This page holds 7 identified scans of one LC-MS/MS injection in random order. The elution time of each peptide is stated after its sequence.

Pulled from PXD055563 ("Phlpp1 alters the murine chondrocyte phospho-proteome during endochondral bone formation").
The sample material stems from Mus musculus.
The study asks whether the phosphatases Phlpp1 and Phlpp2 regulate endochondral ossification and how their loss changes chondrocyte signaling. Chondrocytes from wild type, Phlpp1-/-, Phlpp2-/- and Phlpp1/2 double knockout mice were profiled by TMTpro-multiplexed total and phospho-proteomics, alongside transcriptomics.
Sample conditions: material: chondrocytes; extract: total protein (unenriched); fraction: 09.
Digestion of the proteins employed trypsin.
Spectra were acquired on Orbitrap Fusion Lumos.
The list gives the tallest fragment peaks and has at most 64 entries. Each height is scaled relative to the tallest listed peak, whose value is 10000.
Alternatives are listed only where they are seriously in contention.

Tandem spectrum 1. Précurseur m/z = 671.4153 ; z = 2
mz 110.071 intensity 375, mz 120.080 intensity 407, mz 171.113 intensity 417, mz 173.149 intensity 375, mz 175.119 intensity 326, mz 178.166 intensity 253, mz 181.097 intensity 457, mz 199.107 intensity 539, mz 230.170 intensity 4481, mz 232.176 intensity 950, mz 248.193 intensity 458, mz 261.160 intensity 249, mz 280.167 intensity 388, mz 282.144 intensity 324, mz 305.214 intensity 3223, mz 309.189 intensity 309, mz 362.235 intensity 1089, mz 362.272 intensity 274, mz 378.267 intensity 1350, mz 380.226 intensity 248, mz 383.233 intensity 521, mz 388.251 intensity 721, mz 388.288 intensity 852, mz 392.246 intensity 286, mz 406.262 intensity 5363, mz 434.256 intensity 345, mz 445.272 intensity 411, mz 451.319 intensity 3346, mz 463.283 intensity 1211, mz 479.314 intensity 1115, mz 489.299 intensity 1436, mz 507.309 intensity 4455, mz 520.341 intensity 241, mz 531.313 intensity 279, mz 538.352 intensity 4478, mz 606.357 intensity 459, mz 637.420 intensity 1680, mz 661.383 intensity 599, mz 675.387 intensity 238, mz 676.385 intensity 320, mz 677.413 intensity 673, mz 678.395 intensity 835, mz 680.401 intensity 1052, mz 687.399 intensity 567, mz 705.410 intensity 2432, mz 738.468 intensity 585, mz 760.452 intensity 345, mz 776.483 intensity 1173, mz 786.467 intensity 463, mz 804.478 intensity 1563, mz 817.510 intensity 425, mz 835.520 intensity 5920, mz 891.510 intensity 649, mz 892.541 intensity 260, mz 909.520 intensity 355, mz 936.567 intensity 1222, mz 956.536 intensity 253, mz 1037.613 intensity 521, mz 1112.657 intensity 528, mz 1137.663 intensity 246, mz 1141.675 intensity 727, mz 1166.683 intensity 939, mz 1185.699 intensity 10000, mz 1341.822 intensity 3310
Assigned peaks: 451.319 -> y1+ +K(tmtpro), 538.352 -> y2+ +S, 637.420 -> y3+ +V, 738.468 -> y4+ +T, 835.520 -> y5+ +P, 936.567 -> y6+ +T, 406.262 -> b1+ +(tmtpro)-T, 507.309 -> b2+ +T, 705.410 -> b4+ +PT, 804.478 -> b5+ +V, 891.510 -> b6+ +S, 520.341 -> y2-H2O+, 817.510 -> y5-H2O+, 489.299 -> b2-H2O+, 687.399 -> b4-H2O+, 786.467 -> b5-H2O+, 378.267 -> a1+, 479.314 -> a2+, 677.413 -> a4+, 776.483 -> a5+, 1341.822 -> precursor+, 171.113 -> internal TP-CO, 181.097 -> internal TP-H2O, 199.107 -> internal TP, 305.214 -> tag ion
Ranking:
#1 (tmtpro)-TTPTVSK(tmtpro), 0.99
Eluted at 49.1 min

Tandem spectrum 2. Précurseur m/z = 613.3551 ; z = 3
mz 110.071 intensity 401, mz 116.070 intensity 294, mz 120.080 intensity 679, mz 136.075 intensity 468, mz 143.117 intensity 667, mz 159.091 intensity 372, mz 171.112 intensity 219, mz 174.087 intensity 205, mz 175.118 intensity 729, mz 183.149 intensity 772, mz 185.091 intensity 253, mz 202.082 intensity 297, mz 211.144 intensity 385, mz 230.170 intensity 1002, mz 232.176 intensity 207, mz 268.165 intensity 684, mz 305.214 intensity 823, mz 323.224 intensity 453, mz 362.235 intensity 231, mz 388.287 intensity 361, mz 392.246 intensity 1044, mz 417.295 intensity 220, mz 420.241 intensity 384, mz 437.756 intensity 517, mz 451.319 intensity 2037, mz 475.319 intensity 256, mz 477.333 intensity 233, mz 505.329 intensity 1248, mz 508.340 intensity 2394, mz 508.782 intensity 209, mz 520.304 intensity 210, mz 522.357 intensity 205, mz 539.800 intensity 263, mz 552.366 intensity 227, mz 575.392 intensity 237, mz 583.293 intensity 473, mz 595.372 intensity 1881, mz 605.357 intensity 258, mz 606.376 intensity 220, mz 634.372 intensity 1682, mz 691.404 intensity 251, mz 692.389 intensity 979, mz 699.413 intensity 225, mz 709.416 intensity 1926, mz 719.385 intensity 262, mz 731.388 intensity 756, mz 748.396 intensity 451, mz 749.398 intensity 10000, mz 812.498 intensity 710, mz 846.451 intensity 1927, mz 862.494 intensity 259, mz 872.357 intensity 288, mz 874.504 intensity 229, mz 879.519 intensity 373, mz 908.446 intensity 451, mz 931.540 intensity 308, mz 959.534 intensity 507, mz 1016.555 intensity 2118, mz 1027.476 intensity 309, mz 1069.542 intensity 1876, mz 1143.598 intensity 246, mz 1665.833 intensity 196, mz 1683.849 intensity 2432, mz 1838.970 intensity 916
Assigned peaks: 451.319 -> y1+ +K(tmtpro), 508.340 -> y2+ +G, 595.372 -> y3+ +S, 709.416 -> y4+ +N, 879.519 -> y6+ +GI, 392.246 -> b1+ +(tmtpro)-S, 505.329 -> b2+ +L, 634.372 -> b3+ +E, 749.398 -> b4+ +D, 846.451 -> b5+ +P, 959.534 -> b6+ +L, 1016.555 -> b7+ +G, 691.404 -> y4-H2O+, 692.389 -> y4-NH3+, 862.494 -> y6-NH3+, 731.388 -> b4-H2O+, 477.333 -> a2+, 606.376 -> a3+, 931.540 -> a6+, 143.117 -> internal LG-CO, 171.112 -> internal LG, 174.087 -> internal NS-CO, 183.149 -> internal PL-CO, 202.082 -> internal NS, 211.144 -> internal PL, 268.165 -> internal PLG, 305.214 -> tag ion
Ranking:
#1 (tmtpro)-SLEDPLGINSGK(tmtpro), 0.99
Eluted at 89.3 min

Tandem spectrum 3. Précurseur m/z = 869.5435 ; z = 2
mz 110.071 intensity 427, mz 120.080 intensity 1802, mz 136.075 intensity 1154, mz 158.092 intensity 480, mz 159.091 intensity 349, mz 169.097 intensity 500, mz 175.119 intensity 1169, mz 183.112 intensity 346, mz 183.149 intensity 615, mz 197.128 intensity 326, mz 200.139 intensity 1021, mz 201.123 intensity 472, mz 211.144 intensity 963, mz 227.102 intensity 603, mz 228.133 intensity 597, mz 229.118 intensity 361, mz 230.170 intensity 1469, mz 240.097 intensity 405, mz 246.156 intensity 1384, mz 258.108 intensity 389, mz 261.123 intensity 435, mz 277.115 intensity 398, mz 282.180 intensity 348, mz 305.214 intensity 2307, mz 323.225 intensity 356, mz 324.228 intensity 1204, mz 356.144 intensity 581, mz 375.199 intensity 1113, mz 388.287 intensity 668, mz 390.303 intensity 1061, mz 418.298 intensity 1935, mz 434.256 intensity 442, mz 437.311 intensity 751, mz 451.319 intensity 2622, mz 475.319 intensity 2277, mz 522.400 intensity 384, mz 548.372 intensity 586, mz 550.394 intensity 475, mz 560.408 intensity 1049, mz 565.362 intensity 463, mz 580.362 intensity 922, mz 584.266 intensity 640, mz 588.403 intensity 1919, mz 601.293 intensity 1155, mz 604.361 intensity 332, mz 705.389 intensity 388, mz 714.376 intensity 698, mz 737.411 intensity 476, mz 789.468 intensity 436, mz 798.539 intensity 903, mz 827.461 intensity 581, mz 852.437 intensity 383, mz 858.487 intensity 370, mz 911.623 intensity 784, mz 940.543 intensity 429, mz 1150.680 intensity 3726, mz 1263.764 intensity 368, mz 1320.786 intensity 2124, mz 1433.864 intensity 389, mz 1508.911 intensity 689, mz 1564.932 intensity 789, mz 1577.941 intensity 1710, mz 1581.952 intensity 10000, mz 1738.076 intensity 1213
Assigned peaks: 175.119 -> y1+ +R, 246.156 -> y2+ +A, 375.199 -> y3+ +E, 601.293 -> y5+ +PE, 714.376 -> y6+ +L, 827.461 -> y7+ +L, 940.543 -> y8+ +L, 1150.680 -> y10+ +PL, 1263.764 -> y11+ +L, 1320.786 -> y12+ +G, 418.298 -> b1+ +(tmtpro)-L, 475.319 -> b2+ +G, 588.403 -> b3+ +L, 798.539 -> b5+ +PL, 911.623 -> b6+ +L, 158.092 -> y1-NH3+, 584.266 -> y5-NH3+, 390.303 -> a1+, 560.408 -> a3+, 1738.076 -> precursor+, 324.228 -> internal LPL, 356.144 -> internal PEE, 437.311 -> internal LPLL, 550.394 -> internal PLLLL, 305.214 -> tag ion
Ranking:
#1 (tmtpro)-LGLPLLLLPEEAR, 0.99
Eluted at 127.0 min

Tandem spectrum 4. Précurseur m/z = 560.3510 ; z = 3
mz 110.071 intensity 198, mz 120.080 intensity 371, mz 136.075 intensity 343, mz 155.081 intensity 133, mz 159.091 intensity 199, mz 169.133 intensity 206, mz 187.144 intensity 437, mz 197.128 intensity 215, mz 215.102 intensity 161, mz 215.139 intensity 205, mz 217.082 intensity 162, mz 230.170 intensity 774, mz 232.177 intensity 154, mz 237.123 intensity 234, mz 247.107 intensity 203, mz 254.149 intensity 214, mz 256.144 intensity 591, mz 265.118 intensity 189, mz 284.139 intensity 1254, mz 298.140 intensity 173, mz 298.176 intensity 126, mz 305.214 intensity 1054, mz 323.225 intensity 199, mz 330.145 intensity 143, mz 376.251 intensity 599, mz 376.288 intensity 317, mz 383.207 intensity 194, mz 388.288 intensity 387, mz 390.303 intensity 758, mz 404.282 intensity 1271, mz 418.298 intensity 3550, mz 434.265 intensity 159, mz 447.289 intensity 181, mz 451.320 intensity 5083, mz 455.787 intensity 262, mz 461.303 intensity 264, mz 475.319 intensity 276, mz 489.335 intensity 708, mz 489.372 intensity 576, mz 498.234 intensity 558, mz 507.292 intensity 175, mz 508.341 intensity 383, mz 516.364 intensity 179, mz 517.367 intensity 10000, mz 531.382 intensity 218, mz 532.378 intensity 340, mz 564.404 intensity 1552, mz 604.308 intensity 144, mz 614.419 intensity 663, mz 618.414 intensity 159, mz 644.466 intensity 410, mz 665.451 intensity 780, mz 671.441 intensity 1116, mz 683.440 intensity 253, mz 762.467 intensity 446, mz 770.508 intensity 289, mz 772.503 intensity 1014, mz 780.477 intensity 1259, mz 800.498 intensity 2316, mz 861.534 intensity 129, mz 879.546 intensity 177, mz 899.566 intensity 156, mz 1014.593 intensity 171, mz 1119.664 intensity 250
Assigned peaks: 451.320 -> y1+ +K(tmtpro), 564.404 -> y2+ +I, 665.451 -> y3+ +T, 780.477 -> y4+ +D, 879.546 -> y5+ +V, 418.298 -> b1+ +(tmtpro)-L, 517.367 -> b2+ +V, 614.419 -> b3+ +P, 800.498 -> b4+ +W, 899.566 -> b5+ +V, 1014.593 -> b6+ +D, 762.467 -> y4-H2O+, 861.534 -> y5-H2O+, 390.303 -> a1+, 489.372 -> a2+, 772.503 -> a4+, 169.133 -> internal VP-CO, 187.144 -> internal TI-CO, 197.128 -> internal VP, 215.102 -> internal VD, 215.139 -> internal TI, 217.082 -> internal DT, 256.144 -> internal PW-CO, 284.139 -> internal PW, 383.207 -> internal VPW, 498.234 -> internal PWVD, 159.091 -> imm. W, 305.214 -> tag ion
Ranking:
#1 (tmtpro)-LVPWVDTIK(tmtpro), 0.99
Eluted at 110.9 min

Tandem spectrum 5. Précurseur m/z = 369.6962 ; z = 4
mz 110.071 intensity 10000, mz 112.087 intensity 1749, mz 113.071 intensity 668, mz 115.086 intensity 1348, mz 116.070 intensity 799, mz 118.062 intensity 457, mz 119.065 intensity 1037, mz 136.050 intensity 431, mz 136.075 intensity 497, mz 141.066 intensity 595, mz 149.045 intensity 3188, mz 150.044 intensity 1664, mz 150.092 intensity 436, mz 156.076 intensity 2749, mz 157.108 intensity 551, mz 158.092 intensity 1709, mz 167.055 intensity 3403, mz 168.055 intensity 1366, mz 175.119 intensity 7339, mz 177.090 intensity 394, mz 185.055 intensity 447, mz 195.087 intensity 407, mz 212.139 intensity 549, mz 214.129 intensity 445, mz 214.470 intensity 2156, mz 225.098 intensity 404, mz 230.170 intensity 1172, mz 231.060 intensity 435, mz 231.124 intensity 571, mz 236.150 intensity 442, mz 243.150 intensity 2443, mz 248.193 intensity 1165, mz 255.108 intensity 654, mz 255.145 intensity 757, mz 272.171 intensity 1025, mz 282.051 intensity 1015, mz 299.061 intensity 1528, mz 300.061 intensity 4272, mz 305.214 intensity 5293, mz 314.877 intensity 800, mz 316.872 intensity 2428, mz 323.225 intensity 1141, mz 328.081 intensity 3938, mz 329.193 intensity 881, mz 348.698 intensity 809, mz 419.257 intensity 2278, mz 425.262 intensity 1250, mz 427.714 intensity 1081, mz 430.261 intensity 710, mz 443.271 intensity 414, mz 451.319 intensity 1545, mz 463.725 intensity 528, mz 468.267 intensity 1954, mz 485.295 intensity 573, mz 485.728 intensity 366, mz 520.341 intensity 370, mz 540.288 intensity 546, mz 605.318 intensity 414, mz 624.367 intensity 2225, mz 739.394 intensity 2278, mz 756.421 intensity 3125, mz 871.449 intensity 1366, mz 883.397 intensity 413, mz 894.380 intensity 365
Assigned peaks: 175.119 -> y1+ +R, 485.295 -> y4+ +GPR, 243.150 -> y4++, 214.470 -> y5+++ +R, 756.421 -> y6+ +D, 871.449 -> y7+ +D, 419.257 -> b1+ +(tmtpro)-N, 605.318 -> b3+ +AD, 157.108 -> y1-H2O+, 158.092 -> y1-NH3+, 468.267 -> y4-NH3+, 624.367 -> y5-NH3+, 739.394 -> y6-NH3+, 427.714 -> y7-NH3++, 112.087 -> imm. R-NH3, 305.214 -> tag ion
Ranking:
#1 (tmtpro)-NADDDRGPRR, 0.99
Eluted at 12.2 min

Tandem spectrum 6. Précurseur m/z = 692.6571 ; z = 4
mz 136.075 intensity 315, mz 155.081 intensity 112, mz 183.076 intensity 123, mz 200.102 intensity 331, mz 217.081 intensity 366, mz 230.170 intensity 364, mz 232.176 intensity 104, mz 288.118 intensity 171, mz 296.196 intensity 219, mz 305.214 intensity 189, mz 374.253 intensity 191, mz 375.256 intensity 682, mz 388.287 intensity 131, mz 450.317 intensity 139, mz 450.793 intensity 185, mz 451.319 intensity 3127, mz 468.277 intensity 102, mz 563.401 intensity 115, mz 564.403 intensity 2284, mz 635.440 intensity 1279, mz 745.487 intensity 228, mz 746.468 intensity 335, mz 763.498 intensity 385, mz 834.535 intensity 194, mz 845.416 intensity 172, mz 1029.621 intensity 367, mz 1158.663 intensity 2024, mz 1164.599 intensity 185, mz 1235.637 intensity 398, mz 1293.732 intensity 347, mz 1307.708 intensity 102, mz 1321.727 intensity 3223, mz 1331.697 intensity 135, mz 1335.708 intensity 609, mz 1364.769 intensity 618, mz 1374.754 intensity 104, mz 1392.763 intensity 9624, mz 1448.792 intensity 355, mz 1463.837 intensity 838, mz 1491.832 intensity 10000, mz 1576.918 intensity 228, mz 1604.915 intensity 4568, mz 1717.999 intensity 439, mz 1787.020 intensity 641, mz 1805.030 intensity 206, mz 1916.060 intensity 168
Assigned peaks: 451.319 -> y1+ +K(tmtpro), 564.403 -> y2+ +I, 635.440 -> y3+ +A, 763.498 -> y4+ +Q, 834.535 -> y5+ +A, 468.277 -> b1+ +(tmtpro)-Y, 450.793 -> b2++ +K(tmtpro), 1029.621 -> b3+ +E, 1158.663 -> b4+ +E, 1321.727 -> b5+ +Y, 1392.763 -> b6+ +A, 1491.832 -> b7+ +V, 1604.915 -> b8+ +L, 1717.999 -> b9+ +I, 1805.030 -> b10+ +S, 745.487 -> y4-H2O+, 746.468 -> y4-NH3+, 1374.754 -> b6-H2O+, 1787.020 -> b10-H2O+, 1916.060 -> b11-H2O+, 1293.732 -> a5+, 1364.769 -> a6+, 1463.837 -> a7+, 1576.918 -> a8+, 200.102 -> internal AQ, 217.081 -> internal SE, 288.118 -> internal SEA, 136.075 -> imm. Y, 305.214 -> tag ion
Ranking:
#1 (tmtpro)-YK(tmtpro)EEYAVLISEAQAIK(tmtpro), 0.99
Eluted at 108.0 min

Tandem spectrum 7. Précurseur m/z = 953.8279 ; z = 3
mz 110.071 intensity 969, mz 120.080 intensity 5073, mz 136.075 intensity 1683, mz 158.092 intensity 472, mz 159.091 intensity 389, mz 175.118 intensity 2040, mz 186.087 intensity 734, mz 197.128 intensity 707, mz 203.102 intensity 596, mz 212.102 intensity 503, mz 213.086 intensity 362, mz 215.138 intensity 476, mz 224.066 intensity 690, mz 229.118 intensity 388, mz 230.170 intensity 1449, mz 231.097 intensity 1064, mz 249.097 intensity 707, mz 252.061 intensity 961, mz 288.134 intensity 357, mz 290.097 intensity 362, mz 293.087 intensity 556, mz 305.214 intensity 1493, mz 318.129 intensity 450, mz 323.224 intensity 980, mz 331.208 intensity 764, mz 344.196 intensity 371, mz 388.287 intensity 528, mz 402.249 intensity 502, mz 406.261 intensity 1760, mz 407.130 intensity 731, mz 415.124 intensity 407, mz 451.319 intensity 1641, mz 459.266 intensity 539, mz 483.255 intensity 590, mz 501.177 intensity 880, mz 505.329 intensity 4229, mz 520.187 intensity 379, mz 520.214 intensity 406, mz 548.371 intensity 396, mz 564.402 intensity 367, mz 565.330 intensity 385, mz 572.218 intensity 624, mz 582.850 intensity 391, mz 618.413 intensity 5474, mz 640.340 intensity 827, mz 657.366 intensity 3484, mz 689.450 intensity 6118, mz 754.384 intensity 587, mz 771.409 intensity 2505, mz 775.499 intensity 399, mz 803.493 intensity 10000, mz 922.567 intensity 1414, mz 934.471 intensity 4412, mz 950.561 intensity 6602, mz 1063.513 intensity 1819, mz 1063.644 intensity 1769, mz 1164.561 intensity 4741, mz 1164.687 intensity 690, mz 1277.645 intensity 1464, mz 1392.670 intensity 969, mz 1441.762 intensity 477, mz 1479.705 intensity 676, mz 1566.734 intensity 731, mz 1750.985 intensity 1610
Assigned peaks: 175.118 -> y1+ +R, 331.208 -> y3+ +GV, 459.266 -> y4+ +Q, 657.366 -> y6+ +PT, 771.409 -> y7+ +N, 934.471 -> y8+ +Y, 1063.513 -> y9+ +E, 1164.561 -> y10+ +T, 1277.645 -> y11+ +I, 1392.670 -> y12+ +D, 1479.705 -> y13+ +S, 1566.734 -> y14+ +S, 406.261 -> b1+ +(tmtpro)-T, 505.329 -> b2+ +V, 618.413 -> b3+ +L, 689.450 -> b4+ +A, 803.493 -> b5+ +N, 950.561 -> b6+ +F, 1063.644 -> b7+ +L, 1164.687 -> b8+ +T, 158.092 -> y1-NH3+, 640.340 -> y6-NH3+, 754.384 -> y7-NH3+, 775.499 -> a5+, 922.567 -> a6+, 186.087 -> internal AN, 197.128 -> internal LT-H2O, 203.102 -> internal TE-CO, 212.102 -> internal NP, 213.086 -> internal TE-H2O, 215.138 -> internal LT, 229.118 -> internal DI, 231.097 -> internal TE, 290.097 -> internal SSD, 318.129 -> internal TES, 483.255 -> internal PTQGV, 120.080 -> imm. F, 136.075 -> imm. Y, 305.214 -> tag ion
Ranking:
#1 (tmtpro)-TVLANFLTESSDITEYNPTQGVR, 0.99
Eluted at 117.2 min